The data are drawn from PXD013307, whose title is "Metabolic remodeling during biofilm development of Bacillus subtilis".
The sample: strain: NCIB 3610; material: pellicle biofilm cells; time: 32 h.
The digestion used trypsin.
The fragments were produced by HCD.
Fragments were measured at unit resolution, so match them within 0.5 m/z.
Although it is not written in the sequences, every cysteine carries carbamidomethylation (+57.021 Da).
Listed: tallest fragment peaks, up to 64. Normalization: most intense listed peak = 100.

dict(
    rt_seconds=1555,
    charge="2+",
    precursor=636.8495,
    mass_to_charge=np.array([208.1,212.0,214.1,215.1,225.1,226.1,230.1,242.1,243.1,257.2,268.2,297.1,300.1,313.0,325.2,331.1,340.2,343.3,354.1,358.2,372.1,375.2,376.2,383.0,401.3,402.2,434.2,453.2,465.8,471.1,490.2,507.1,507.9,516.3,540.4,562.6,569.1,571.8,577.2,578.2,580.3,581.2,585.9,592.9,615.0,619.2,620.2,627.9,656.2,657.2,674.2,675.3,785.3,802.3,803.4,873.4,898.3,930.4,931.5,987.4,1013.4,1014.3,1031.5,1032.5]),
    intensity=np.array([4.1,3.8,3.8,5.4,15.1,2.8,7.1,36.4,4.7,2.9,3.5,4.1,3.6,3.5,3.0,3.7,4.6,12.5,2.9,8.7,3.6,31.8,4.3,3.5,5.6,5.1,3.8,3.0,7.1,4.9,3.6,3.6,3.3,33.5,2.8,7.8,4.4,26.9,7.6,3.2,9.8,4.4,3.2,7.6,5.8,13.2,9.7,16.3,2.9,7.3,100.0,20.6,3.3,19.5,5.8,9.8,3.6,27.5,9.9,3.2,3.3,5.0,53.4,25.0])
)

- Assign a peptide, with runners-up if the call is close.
  LQTGAKPSDTVR (0.99)

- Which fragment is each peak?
  214.1	a2
225.1	b2-17
242.1	b2
325.2	b3-18
343.3	b3
358.2	y3-17
372.1	a4
375.2	y3
376.2	y3+i
383.0	b4-17
453.2	b5-18
490.2	y4
516.3	y10^2
577.2	y5
578.2	y5+i
580.3	y11^2
627.9	p-18^2
656.2	y6-18
674.2	y6
675.3	y6+i
802.3	y7
803.4	y7+i
873.4	y8
898.3	b9
930.4	y9
931.5	y9+i
1031.5	y10
1032.5	y10+i